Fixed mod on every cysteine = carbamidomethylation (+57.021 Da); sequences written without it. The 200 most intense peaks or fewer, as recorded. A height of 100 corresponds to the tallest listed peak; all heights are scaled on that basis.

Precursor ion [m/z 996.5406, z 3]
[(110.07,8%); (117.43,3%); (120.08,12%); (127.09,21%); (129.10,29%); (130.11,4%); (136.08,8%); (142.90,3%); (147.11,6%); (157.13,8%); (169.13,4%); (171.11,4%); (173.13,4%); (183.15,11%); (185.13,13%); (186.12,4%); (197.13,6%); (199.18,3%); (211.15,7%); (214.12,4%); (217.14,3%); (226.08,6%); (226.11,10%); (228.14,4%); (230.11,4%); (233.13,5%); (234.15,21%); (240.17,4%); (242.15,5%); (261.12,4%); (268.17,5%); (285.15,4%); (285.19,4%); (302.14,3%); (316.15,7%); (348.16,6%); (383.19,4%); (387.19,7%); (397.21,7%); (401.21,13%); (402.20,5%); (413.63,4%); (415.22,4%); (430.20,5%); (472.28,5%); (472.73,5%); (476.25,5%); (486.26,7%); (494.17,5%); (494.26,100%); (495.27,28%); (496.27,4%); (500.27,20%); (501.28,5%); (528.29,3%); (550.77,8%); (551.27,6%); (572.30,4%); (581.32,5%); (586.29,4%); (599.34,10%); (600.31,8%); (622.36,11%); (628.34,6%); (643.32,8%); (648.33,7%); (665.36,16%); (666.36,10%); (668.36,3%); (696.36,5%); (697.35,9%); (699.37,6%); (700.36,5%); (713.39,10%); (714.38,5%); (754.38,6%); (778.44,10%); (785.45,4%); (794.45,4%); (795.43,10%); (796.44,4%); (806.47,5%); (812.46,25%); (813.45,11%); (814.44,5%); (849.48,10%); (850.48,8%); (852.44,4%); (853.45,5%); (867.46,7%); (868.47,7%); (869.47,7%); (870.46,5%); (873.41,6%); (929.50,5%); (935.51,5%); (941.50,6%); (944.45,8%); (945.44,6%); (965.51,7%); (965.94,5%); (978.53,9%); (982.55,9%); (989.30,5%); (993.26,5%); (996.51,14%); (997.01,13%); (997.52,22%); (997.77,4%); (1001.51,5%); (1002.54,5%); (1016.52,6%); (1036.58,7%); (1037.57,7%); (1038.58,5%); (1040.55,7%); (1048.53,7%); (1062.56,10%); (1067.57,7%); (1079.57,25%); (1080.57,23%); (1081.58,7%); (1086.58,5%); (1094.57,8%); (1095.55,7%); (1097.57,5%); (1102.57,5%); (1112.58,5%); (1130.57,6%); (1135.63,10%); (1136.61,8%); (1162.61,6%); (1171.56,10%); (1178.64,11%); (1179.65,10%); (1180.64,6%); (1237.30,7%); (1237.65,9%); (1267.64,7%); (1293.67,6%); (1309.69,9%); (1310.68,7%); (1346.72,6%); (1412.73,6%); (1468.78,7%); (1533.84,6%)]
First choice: AITDVVNVGIGGSDLGPLMVTEALK[Carbamyl]PYSK
Assignment confidence: strong
Alternative assignments: -
Formula: C132H219N33O43S
Calculated monoisotopic mass: 2986.5685 Da
Precursor error: +10.5 ppm
Intensity explained: 52%
Source protein: Glucose-6-phosphate isomerase (GPI, A0ABM5EUY0)
Residues: 147-175
Taxon: Pogona vitticeps
Measured neutral mass: 2986.600 Da
Residues whose order the peaks leave open: A1-I2, T3-D4, G9-I10, G11-G16, P17-L18
Annotated peaks: 129.10 = y1-H2O | 130.11 = y1-H2O isotope | 136.08 = immonium Y | 147.11 = y1 | 157.13 = a2 | 171.11 = internal GI | 183.15 = internal PL-CO | 185.13 = b2 | 186.12 = internal VN-CO | 211.15 = internal PL | 214.12 = internal VN | 228.14 = internal GIG | 233.13 = internal PY-CO | 234.15 = y2 | 261.12 = internal PY | 268.17 = b3-H2O | 285.15 = internal GIGG | 285.19 = internal LK[Carbamyl] | 302.14 = internal TEA | 316.15 = internal TDV | 348.16 = internal PYS | 383.19 = b4-H2O | 397.21 = y3 | 401.21 = b4 | 415.22 = internal TDVV | 472.28 = a5 | 476.25 = y4-H2O | 494.26 = y4 | 495.27 = y4 isotope | 496.27 = y4 2nd isotope | 500.27 = b5 | 501.28 = b5 isotope | 581.32 = y10-NH3²⁺ | 599.34 = b6 | 648.33 = y5-NH3 | 665.36 = y5 | 666.36 = y5 isotope | 696.36 = b7-NH3 | 713.39 = b7 | 778.44 = y6 | 794.45 = b8-H2O | 795.43 = b8-NH3 | 796.44 = b8-NH3 isotope | 812.46 = b8 | 849.48 = y7 | 850.48 = y7 isotope | 852.44 = b9-NH3 | 978.53 = y8 | 982.55 = b10 | 1062.56 = y9-NH3 | 1079.57 = y9 | 1080.57 = y9 isotope | 1081.58 = y9 2nd isotope | 1178.64 = y10 | 1179.65 = y10 isotope | 1309.69 = y11 | 1412.73 = b28-NH3²⁺ | 1468.78 = b16

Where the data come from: The study's record names Anolis carolinensis and Pogona vitticeps. Recorded for this sample: material: back skin. Enzymatic digestion was performed using trypsin. Measured on Orbitrap Exploris 480 (HCD).